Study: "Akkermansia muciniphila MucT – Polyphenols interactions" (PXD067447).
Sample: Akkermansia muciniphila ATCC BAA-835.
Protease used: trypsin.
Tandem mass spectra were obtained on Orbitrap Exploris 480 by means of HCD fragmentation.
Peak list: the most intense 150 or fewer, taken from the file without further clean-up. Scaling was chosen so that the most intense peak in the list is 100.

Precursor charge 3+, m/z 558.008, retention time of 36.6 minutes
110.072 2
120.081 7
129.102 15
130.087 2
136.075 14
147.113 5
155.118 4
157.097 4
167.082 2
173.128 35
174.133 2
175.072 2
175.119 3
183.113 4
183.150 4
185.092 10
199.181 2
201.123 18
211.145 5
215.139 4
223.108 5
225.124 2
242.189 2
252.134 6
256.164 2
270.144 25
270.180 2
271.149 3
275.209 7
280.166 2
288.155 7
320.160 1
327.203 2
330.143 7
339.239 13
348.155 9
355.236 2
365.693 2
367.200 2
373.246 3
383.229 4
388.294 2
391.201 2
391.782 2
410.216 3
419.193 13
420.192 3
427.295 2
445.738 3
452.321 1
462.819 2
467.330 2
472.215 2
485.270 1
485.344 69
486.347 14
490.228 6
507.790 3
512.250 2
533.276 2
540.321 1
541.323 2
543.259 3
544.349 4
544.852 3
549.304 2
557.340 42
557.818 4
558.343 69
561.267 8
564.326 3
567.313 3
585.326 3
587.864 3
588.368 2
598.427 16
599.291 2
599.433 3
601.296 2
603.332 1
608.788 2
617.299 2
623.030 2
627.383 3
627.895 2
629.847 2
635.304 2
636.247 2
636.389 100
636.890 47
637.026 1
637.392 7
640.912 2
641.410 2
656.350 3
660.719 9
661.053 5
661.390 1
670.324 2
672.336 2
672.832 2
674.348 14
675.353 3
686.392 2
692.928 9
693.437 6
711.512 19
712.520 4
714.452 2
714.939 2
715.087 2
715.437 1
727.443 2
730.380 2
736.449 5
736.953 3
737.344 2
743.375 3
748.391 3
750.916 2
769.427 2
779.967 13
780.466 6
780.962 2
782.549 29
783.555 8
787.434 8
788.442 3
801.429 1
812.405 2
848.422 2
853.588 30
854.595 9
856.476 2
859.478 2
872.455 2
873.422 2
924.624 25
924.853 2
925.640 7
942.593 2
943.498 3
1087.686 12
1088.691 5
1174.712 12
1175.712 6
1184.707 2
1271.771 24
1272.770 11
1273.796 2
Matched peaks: 636.39 (y(12) 2+) | 485.34 (y(4)) | 636.89 (y(12) 2+ isotope) | 173.13 (a(2)) | 853.59 (y(8)) | 782.55 (y(7)) | 924.62 (y(9)) | 270.14 (b(3)-H2O) | 1271.77 (y(12)) | 711.51 (y(6)) | 201.12 (b(2)) | 598.43 (y(5)) | 129.10 (y(1)-H2O) | 486.35 (y(4) isotope) | 136.08 (immonium Y) | 339.24 (int PLK) | 779.97 (y(15) 2+) | 419.19 (int PSYA) | 1174.71 (y(11)) | 1087.69 (y(10)) | 1272.77 (y(12) isotope) | 185.09 (int PS) | 854.60 (y(8) isotope) | 348.16 (int PSY) | 692.93 (y(13) 2+) | 561.27 (int PSYAAA) | 783.56 (y(7) isotope) | 330.14 (int PSY-H2O) | 288.16 (b(3)) | 275.21 (y(2)) | 637.39 (y(12) 2+ 2nd isotope) | 780.47 (y(15) 2+ isotope) | 1175.71 (y(11) isotope) | 490.23 (int PSYAA) | 147.11 (y(1)) | 1088.69 (y(10) isotope) | 736.45 (y(14) 2+) | 211.15 (int LP) | 157.10 (int PS-CO) | 383.23 (b(4)-H2O) | 183.11 (b(2)-H2O) | 712.52 (y(6) isotope) | 544.35 (y(10) 2+) | 183.15 (int LP-CO) | 587.86 (y(11) 2+) | 736.95 (y(14) 2+ isotope) | 943.50 (b(10)-H2O) | 599.43 (y(5) isotope) | 567.31 (b(6)-H2O) | 627.38 (y(12)-H2O 2+) | 748.39 (b(7)) | 544.85 (y(10) 2+ isotope) | 271.15 (b(3)-H2O isotope) | 585.33 (b(6)) | 420.19 (int PSYA isotope) | 167.08 (int PS-H2O) | 388.29 (y(3)) | 730.38 (b(7)-H2O) | 780.96 (y(15) 2+ 2nd isotope) | 174.13 (a(2) isotope) | 175.07 (int SS) | 588.37 (y(11) 2+ isotope) | 391.78 (y(7) 2+) | 467.33 (y(4)-H2O) | 427.30 (y(8) 2+) | 256.16 (int AAL) | 462.82 (y(9) 2+) | 327.20 (int AAAL) | 130.09 (y(1)-NH3) | 872.46 (b(9)-H2O) | 727.44 (y(14)-H2O 2+) | 452.32 (int IPLK)
Peptide matches: {"ISSLPSYAAALIPLKK": "99%"}
Formula: C79H134N18O21
Monoisotopic mass: 1670.9971 Da
Matched intensity: 71%
Backbone bonds with an ion: 15 of 15
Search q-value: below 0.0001
From protein: DNA polymerase III, delta subunit (Amuc_0811, B2UQA9)
Protein's organism: Akkermansia muciniphila
Precursor neutral mass: 1671.002 Da